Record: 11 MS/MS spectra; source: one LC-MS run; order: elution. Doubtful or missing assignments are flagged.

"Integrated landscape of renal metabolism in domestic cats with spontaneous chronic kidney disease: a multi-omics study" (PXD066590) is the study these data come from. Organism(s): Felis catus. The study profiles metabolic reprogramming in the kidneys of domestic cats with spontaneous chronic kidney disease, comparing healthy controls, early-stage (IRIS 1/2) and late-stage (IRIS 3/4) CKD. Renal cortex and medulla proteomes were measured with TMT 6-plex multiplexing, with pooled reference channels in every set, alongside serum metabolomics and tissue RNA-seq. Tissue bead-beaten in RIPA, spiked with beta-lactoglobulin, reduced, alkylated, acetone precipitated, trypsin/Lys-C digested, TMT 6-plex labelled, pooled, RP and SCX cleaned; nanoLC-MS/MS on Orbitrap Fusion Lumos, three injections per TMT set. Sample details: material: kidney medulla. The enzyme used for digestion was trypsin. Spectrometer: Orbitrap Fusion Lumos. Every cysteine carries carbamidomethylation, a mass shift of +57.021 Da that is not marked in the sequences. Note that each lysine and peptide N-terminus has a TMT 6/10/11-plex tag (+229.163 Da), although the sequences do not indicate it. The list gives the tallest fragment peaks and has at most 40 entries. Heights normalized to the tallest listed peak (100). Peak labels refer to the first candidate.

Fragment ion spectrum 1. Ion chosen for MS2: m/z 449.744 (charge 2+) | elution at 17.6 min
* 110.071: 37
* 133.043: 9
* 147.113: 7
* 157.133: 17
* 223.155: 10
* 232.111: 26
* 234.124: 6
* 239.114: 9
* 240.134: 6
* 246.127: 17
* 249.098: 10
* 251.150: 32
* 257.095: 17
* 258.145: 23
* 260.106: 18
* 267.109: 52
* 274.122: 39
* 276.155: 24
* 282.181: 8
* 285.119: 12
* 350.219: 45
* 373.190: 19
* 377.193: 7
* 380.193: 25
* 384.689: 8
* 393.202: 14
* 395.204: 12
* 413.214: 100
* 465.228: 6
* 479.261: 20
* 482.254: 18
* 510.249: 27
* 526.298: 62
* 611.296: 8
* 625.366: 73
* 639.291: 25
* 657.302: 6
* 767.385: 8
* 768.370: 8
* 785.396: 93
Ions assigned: nothing assigned
Peptide candidates: unidentified
Neutral mass: 897.473 Da

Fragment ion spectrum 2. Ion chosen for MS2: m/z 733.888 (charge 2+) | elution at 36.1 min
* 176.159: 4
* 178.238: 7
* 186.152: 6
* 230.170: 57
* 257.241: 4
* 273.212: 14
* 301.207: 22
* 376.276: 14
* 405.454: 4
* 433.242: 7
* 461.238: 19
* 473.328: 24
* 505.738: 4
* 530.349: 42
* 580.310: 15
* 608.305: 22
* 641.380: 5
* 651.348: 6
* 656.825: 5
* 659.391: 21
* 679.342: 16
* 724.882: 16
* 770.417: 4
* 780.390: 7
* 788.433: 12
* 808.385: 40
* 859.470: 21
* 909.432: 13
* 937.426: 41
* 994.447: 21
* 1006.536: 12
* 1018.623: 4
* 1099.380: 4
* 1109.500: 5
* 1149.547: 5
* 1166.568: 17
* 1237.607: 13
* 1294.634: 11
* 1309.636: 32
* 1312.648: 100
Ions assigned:
y1: 376.276
y2: 473.328
y3: 530.349
b6: 937.426
b7: 994.447
a6: 909.432
prec-H2O^2: 724.882
whole tag: 230.170
Peptide candidates:
- M[Oxidation]TSEGWGPK: tentative
Neutral mass: 1465.761 Da

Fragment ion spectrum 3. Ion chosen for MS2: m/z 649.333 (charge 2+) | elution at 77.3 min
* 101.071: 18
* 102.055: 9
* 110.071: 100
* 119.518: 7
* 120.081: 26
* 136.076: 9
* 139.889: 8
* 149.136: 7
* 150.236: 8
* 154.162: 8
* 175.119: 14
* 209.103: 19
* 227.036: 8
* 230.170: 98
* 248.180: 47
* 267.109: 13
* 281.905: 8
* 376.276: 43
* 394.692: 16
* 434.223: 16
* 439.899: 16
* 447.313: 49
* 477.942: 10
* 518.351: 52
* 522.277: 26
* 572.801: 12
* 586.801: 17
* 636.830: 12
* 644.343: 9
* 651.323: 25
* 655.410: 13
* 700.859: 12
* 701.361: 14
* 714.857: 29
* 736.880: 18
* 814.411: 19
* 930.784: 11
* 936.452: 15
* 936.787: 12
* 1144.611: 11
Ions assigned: nothing assigned
Peptide candidates: unknown
Neutral mass: 1296.651 Da

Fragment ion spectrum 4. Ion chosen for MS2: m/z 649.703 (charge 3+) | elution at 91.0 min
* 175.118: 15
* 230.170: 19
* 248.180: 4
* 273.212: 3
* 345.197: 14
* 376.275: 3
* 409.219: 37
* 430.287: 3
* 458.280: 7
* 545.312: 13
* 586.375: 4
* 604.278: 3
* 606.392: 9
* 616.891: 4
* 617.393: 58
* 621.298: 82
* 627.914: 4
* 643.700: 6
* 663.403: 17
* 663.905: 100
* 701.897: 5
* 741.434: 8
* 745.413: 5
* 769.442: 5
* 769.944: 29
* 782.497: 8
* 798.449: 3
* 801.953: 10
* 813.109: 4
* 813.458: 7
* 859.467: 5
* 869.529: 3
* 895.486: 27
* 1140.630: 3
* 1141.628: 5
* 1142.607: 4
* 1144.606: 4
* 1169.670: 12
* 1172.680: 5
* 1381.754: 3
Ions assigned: nothing assigned
Peptide candidates: unidentified
Neutral mass: 1946.087 Da

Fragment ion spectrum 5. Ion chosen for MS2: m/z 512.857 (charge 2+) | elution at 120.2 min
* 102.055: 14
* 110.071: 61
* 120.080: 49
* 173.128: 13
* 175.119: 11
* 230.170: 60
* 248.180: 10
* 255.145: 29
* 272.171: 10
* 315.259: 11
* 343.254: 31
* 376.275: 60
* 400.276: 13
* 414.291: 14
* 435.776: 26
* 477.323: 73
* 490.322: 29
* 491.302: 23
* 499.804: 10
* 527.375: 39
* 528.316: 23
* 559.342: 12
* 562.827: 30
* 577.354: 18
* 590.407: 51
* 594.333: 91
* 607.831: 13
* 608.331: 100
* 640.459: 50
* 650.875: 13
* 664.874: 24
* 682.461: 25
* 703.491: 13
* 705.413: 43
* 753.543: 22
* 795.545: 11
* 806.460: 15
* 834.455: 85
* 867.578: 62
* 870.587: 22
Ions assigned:
y1: 175.119
y2: 272.171
y6: 682.461
b1: 343.254
b2: 414.291
b3: 527.375
b4: 640.459
b5: 753.543
y2-NH3: 255.145
a1: 315.259
whole tag: 230.170
Peptide candidates:
- LALILPR: fairly confident
Neutral mass: 1023.699 Da

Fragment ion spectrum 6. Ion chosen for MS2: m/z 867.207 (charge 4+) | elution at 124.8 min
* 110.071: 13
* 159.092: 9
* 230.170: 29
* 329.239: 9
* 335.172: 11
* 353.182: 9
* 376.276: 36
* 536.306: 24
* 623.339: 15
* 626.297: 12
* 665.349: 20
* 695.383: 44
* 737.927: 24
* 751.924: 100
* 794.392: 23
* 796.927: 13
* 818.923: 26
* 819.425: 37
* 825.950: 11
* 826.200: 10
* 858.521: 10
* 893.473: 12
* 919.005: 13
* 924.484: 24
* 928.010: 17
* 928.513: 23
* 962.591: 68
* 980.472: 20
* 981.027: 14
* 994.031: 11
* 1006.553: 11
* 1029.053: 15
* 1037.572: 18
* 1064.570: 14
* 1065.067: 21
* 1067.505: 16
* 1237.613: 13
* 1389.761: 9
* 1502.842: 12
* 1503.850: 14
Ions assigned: nothing assigned
Peptide candidates: none found
Neutral mass: 3464.799 Da

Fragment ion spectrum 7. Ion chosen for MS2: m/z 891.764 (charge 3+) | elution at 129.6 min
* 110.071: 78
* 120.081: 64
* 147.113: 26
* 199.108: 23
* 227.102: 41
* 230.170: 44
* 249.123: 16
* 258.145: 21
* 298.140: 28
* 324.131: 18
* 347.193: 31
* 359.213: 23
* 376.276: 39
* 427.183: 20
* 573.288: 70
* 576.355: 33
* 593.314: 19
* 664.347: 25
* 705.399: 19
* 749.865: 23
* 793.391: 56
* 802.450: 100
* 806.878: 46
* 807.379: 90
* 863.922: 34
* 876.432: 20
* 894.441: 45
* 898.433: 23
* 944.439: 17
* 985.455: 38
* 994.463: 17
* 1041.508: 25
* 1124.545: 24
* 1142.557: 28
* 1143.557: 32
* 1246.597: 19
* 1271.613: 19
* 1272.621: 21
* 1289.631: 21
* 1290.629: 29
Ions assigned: nothing assigned
Peptide candidates: no reliable match
Neutral mass: 2672.270 Da

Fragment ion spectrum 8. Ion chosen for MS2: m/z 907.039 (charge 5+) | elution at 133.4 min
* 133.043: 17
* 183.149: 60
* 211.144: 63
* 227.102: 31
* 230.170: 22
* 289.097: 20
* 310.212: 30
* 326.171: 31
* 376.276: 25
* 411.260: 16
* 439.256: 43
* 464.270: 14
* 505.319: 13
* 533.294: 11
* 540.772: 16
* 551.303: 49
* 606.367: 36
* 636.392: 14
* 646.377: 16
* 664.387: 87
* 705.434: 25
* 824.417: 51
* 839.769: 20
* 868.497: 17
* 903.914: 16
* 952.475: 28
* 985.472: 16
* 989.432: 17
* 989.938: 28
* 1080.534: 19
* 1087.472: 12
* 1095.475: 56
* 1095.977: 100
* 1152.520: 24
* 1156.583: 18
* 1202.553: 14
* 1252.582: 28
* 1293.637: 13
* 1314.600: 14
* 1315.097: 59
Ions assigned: nothing assigned
Peptide candidates: unidentified
Neutral mass: 4530.159 Da

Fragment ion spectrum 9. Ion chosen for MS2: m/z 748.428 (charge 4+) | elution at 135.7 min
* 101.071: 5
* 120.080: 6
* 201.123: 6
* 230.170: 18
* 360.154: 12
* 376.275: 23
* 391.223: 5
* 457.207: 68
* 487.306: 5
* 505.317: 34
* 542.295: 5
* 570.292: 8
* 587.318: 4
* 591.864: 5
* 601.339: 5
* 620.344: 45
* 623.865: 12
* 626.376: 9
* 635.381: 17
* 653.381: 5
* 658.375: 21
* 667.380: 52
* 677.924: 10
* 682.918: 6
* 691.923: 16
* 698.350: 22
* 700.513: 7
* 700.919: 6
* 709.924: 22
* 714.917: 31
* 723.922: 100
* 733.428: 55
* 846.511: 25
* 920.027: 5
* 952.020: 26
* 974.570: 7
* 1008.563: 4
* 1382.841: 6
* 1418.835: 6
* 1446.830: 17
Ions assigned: nothing assigned
Peptide candidates: no peptide assigned
Neutral mass: 2989.683 Da
Part of the spectrum fits: IKPGSM[Oxidation]GTSIPPFDIQIIDEK [z=4] - y1 376.275, y2 505.317, y3 620.344, b2 700.513, y4 733.428, y5 846.511, y6 974.570, b10 1446.830

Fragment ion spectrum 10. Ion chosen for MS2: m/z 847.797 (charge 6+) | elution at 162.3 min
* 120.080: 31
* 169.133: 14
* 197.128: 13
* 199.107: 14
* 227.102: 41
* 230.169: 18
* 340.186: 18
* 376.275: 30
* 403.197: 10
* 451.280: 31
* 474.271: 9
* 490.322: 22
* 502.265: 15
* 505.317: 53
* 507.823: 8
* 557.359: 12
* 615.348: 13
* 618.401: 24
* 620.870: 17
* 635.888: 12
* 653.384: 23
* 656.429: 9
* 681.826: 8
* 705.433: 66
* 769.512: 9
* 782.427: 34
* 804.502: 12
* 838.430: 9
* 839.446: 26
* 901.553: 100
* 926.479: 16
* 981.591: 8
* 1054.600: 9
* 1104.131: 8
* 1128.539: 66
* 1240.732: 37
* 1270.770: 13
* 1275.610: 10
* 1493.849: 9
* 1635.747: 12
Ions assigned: nothing assigned
Peptide candidates: unassigned
Neutral mass: 5080.738 Da

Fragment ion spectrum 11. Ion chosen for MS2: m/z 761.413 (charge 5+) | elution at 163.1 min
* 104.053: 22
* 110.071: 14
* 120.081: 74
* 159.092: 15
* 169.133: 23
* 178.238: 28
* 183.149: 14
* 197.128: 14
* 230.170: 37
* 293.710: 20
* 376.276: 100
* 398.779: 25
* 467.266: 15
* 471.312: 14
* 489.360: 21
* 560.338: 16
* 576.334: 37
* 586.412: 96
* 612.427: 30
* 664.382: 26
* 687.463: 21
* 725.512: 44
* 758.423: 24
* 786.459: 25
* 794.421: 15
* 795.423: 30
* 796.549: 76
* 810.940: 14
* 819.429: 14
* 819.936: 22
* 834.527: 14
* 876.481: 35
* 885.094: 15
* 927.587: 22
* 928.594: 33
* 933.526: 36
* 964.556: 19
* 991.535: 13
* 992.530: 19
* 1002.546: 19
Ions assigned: nothing assigned
Peptide candidates: no reliable match
Neutral mass: 3802.029 Da